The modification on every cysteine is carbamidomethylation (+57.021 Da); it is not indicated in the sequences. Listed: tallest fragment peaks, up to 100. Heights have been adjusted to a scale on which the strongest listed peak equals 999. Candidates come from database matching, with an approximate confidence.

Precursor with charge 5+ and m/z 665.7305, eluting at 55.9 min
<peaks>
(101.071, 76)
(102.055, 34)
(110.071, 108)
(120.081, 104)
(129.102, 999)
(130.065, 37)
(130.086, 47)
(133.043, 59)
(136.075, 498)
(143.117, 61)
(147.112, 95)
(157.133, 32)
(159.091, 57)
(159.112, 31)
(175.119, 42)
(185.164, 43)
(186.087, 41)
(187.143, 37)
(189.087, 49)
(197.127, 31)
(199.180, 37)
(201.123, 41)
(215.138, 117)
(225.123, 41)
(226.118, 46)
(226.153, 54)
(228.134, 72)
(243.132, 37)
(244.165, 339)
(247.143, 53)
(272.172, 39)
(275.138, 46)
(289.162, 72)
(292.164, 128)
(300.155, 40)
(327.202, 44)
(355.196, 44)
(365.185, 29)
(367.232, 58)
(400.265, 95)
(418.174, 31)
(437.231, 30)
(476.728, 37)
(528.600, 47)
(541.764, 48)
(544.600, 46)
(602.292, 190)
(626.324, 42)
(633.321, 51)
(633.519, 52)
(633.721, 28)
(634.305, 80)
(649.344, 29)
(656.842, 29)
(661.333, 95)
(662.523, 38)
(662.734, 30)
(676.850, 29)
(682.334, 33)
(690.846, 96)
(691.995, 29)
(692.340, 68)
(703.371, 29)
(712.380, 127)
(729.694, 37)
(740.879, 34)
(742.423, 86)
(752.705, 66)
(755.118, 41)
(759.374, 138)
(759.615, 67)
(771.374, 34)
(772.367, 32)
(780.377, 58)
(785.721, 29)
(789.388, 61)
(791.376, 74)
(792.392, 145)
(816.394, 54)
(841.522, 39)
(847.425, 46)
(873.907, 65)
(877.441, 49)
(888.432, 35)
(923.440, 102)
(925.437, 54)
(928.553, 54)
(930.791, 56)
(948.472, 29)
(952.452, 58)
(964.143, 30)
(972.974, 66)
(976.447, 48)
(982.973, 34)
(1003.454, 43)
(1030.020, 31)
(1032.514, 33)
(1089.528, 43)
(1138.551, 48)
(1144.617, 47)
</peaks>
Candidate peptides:
* YKGSVEFRN[Deamidated]GQLVVDNHEISVYQCKEPK: 0.95
Mods: deamidation on N9
Calculated monoisotopic mass: 3323.6245 Da
Precursor error: -2.5 ppm
Bond coverage: 17 of 27
Protein match: Glyceraldehyde-3-phosphate dehydrogenase, testis-specific (GAPDHS, O14556)
Order not shown by the fragments: Y1-K2, G3-V5, E6-N9, G10-Q11, S20-V21, C24-E26
Ions assigned:
imm. Q: 101.07
imm. E: 102.06
imm. H: 110.07
imm. F: 120.08
y1-H2O: 129.10
y1-NH3: 130.09
imm. C(cam): 133.04
imm. Y: 136.08
y1: 147.11
y2-H2O: 226.15
y2: 244.17
b2-NH3: 275.14
b2: 292.16
y3-H2O: 355.20
int(CKE): 418.17
y7^2: 476.73
b9^2: 541.76
y13^3: 544.60
y10^2: 626.32
b11^2: 634.31
y5: 661.33
b12-NH3^2: 682.33
b12^2: 690.85
b18^3: 692.00
b19^3: 729.69
y12^2: 759.37
y6-H2O: 771.37
y6-NH3: 772.37
y6: 789.39
y13^2: 816.39
b15^2: 847.43
y14^2: 873.91
y15^2: 923.44
y23^3: 930.79
y7: 952.45
b17^2: 972.97
y9: 1138.55

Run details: The material is from Homo sapiens. Protease used: trypsin. Fragmentation technique: HCD.